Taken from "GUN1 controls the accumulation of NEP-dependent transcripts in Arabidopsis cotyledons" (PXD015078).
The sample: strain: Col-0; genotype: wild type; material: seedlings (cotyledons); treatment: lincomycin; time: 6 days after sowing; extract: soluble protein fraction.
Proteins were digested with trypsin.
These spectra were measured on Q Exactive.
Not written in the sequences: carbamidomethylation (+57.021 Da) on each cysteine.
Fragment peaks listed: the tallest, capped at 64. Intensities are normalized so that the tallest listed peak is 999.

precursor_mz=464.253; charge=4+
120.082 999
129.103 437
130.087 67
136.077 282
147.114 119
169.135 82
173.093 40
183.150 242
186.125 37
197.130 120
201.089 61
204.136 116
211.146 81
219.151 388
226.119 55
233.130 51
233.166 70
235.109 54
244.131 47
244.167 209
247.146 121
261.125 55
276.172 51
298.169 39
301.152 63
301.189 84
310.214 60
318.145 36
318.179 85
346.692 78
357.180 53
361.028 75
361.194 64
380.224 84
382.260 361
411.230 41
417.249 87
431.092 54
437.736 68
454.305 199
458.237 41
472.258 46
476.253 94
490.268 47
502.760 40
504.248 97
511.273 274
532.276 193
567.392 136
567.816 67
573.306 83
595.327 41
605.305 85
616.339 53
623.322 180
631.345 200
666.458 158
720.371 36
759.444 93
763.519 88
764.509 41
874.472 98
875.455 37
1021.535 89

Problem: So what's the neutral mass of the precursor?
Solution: It comes to 1852.983 Da, via (m/z − 1.00728) × 4.

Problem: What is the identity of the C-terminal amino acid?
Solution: Lysine, i.e. K.

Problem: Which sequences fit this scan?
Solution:
* FKAEFPIFDKVDVNGK	99%

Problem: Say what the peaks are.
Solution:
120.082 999 immonium F
129.103 437 y1-18
130.087 67 y1-17
136.077 282 n/a
147.114 119 y1
169.135 82 n/a
173.093 40 internal-AE-28
183.150 242 internal-PI-28
186.125 37 y2-18
197.130 120 n/a
201.089 61 internal-AE
204.136 116 y2
211.146 81 internal-PI
219.151 388 n/a
226.119 55 n/a
233.130 51 n/a
233.166 70 n/a
235.109 54 n/a
244.131 47 internal-DK
244.167 209 n/a
247.146 121 n/a
261.125 55 n/a
276.172 51 b2
298.169 39 n/a
301.152 63 y3-17
301.189 84 n/a
310.214 60 n/a
318.145 36 n/a
318.179 85 y3
346.692 78 n/a
357.180 53 n/a
361.028 75 n/a
361.194 64 n/a
380.224 84 y7^2
382.260 361 n/a
411.230 41 y11^3
417.249 87 y4
431.092 54 n/a
437.736 68 y8^2
454.305 199 n/a
458.237 41 b4-18
472.258 46 n/a
476.253 94 b4
490.268 47 internal-FDKV
502.760 40 y9-17^2
504.248 97 n/a
511.273 274 y9^2
532.276 193 y5
567.392 136 n/a
567.816 67 y10^2
573.306 83 n/a
595.327 41 a5
605.305 85 b5-18
616.339 53 y11^2
623.322 180 b5
631.345 200 y6
666.458 158 n/a
720.371 36 b6
759.444 93 y7
763.519 88 n/a
764.509 41 n/a
874.472 98 y8
875.455 37 n/a
1021.535 89 y9

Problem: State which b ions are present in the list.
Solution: b2, b4, b5 and b6.